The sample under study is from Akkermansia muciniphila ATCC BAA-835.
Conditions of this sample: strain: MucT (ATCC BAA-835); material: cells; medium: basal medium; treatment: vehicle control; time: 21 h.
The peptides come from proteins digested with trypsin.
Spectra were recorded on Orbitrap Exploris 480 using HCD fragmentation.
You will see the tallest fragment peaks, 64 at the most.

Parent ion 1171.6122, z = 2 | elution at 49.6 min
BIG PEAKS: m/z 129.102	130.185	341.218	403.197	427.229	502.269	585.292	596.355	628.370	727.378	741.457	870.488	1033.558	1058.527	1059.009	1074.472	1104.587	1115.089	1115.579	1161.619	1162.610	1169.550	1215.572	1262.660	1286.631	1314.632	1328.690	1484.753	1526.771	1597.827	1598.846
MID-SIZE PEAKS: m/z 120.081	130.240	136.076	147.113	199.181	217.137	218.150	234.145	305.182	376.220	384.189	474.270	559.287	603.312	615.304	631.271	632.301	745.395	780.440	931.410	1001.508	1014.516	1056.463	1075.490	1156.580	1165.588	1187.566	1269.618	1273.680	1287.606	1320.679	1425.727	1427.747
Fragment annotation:
  120.081 immonium F
  596.355 y5+
  631.271 b6+
  1162.610 precursor-H2O++
  1273.680 y12+
  1484.753 y14-NH3+
  1598.846 y15+
Possible peptides:
1) EAIGEMLPEVVAFSSSVPLNPR, 60%
2) ELAHRHISFSDYLFHLAASK, 10%
The fragments do not clearly separate these candidates.